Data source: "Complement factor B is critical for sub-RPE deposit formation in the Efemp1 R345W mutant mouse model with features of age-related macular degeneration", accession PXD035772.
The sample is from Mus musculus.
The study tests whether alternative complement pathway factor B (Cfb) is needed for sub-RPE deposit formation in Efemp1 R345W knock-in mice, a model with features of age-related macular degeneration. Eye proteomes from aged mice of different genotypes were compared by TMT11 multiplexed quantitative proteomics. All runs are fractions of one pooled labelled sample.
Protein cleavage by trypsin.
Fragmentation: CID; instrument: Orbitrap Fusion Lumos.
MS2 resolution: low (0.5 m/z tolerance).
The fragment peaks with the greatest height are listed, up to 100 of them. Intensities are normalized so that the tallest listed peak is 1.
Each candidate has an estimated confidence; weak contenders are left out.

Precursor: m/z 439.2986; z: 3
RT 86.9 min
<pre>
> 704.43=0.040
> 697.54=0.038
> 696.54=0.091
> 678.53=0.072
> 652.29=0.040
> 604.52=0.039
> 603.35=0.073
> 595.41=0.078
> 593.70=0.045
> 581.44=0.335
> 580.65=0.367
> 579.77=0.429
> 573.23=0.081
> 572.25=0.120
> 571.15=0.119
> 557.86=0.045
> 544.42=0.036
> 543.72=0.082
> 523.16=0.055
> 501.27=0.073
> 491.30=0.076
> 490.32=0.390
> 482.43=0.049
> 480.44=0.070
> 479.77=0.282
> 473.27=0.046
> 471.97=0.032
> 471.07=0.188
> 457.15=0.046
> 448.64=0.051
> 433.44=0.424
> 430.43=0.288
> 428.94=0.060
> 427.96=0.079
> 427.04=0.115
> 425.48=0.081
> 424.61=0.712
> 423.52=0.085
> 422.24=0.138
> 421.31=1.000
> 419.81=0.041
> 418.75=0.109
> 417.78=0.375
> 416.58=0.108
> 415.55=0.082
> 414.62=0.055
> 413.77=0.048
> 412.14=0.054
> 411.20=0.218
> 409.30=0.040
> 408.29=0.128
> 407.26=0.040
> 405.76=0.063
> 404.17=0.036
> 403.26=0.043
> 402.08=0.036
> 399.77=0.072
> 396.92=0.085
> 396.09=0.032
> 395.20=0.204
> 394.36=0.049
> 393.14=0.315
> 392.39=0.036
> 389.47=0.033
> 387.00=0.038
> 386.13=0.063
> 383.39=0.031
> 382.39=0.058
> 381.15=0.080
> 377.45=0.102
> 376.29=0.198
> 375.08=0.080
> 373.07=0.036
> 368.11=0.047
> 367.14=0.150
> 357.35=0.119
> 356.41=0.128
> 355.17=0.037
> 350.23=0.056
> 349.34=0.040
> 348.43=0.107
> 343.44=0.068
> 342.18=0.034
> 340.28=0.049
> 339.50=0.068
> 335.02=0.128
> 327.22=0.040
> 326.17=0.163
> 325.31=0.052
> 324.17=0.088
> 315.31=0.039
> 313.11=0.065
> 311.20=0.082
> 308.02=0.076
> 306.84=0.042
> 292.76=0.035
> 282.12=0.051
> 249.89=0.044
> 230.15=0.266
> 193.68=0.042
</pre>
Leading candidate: [TMT6plex]-RILTINK[TMT6plex] - 0.98
Elemental formula: C54[13C]8H112N14[15N]2O14 | Calculated mass: 1314.8753 Da | Bond coverage: 4 of 6 | From protein: Myosin-binding protein C, fast-type (Mybpc2, Q5XKE0) | Position in protein: 306-312
Peak identities:
| m/z | ion |
|---|---|
| 348.43 | b4-H2O++ |
| 376.29 | y1 |
| 433.44 | parent-H2O+++ |
| 471.07 | b6++ |
| 490.32 | y2 |
| 491.30 | y2 isotope |
| 603.35 | y3 |
| 604.52 | y3 isotope |
| 704.43 | y4 |